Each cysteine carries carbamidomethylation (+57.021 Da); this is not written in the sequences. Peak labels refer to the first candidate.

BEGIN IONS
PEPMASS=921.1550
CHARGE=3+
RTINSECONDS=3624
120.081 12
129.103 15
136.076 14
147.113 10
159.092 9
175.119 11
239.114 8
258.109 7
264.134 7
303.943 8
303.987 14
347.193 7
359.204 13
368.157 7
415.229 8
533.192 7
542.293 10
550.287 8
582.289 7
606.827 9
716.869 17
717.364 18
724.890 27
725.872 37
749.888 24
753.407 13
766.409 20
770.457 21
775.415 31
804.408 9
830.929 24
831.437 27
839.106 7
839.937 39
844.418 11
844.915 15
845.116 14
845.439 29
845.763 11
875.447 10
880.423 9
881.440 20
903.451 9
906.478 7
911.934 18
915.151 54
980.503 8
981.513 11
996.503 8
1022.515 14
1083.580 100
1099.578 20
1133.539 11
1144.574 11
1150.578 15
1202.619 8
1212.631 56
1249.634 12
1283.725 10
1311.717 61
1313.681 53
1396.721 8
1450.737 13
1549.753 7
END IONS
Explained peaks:
ion	m/z
y1	175.119
HT internal	239.114
y3	359.204
HTE internal	368.157
y10²⁺	542.293
b9²⁺	550.287
b10²⁺	606.827
y13-H2O²⁺	716.869
y13-NH3²⁺	717.364
b12²⁺	724.890
y13²⁺	725.872
b13-H2O²⁺	766.409
y7	770.457
b13²⁺	775.415
b14-H2O²⁺	830.929
b14-NH3²⁺	831.437
b14²⁺	839.937
y22³⁺	845.116
prec-H2O³⁺	915.151
b17²⁺	996.503
y10	1083.580
b9	1099.578
b10	1212.631
a11	1283.725
b11	1311.717
y12	1313.681
y13	1450.737
Peptide call: LDLERETIELVHTEPTDVAQLPSR
How sure: strong
Error: +5.0 ppm
Matched intensity: 63%
Backbone bonds with an ion: 10 of 23
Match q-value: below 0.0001
Protein: Twinfilin-2 (TWF2, Q6IBS0)
Position in protein: 205-228
Further peaks fit a co-eluting peptide: STGEAFVQFASQEIAEK, 2+, precursor 921.45. Ions: y1 147.113, y3 347.193, y7 804.408, y8 875.447, y9 1022.515, y10 1150.578, y12 1396.721

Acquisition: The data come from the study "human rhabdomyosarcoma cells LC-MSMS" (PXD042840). The sample derives from Homo sapiens. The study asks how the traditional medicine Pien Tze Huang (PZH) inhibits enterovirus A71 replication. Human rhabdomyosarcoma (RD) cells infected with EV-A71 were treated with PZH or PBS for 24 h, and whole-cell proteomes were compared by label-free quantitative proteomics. Sample details: run type: blank. The digest was prepared with trypsin. Acquisition: HCD on Q Exactive HF.